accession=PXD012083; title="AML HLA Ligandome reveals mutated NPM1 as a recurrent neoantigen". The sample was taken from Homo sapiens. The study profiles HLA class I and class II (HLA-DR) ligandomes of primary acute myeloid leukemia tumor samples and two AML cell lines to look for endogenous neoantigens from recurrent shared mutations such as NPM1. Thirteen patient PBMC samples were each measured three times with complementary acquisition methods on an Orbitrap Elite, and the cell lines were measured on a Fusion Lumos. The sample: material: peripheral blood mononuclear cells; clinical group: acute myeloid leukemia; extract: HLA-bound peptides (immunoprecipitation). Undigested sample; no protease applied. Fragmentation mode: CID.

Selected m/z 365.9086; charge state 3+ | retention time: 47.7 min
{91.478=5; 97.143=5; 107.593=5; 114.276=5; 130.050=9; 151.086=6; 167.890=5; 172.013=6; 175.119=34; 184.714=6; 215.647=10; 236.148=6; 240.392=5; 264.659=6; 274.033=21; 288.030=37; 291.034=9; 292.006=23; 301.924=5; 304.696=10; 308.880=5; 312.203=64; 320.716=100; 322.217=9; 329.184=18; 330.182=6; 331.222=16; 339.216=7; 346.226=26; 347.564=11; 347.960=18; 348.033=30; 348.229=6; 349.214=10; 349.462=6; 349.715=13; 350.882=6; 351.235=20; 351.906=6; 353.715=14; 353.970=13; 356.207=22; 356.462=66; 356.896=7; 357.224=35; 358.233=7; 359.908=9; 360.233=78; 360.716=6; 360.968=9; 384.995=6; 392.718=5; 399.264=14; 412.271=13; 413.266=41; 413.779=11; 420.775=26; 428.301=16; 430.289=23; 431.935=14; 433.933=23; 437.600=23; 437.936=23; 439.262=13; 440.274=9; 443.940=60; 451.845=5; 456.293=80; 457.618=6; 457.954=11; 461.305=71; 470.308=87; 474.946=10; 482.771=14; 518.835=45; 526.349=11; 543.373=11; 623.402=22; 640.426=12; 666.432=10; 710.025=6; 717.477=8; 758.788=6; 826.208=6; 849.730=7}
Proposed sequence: RVTVPLVRR
Confidence in the match: 0.99
Runners-up: -
Calculated mass: 1094.7036 Da; Matched intensity: 48%; Bond coverage: 8 of 8; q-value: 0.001; From protein: RNA-binding protein Raly (RALY, Q9UKM9); Position in protein: 149-157; Taxon: Homo sapiens; Observed mass: 1094.704 Da; Order not shown by the fragments: none
Annotated peaks: y1 (175.119) | y2 (331.222) | y3 (430.289) | y3++ (215.647) | y4 (543.373) | y5 (640.426) | y5++ (320.716) | y7++ (420.775) | y8++ (470.308) | b3 (357.224) | b4 (456.293) | b6 (666.432) | b8++ (461.305) | y3-NH3 (413.266) | y4-NH3 (526.349) | y5-NH3 (623.402) | y5-NH3++ (312.203) | b3-H2O (339.216) | b4-NH3 (439.262) | a4 (428.301) | precursor-H2O+++ (359.908) | precursor-NH3+++ (360.233)